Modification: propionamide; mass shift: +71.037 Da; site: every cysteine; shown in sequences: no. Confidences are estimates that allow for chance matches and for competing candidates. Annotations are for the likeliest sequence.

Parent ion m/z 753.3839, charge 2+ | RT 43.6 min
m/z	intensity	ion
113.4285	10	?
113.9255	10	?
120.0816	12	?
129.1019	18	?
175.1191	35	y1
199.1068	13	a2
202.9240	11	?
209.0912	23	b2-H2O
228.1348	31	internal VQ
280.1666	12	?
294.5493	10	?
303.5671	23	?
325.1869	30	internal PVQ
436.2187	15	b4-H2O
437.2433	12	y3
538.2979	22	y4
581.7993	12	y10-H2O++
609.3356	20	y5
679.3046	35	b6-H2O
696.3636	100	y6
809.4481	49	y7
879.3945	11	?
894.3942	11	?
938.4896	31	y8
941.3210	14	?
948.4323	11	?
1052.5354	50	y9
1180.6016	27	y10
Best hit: EPVQNEISATYVR [99%]
Modifications: none | Calculated monoisotopic mass: 1504.7522 Da | Error: +0.7 ppm | Share of listed intensity explained: 77% | Cleavages seen: 9 of 12 | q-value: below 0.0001 | Measured neutral mass: 1504.753 Da

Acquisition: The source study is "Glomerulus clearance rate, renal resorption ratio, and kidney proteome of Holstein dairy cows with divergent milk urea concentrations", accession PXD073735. This one is from Bos taurus. Sample details: strain: German Holstein; material: kidney cortex and medulla; medium: total mixed ration, 15% crude protein. For digestion, trypsin was used. The instrument in this experiment was Q Exactive HF.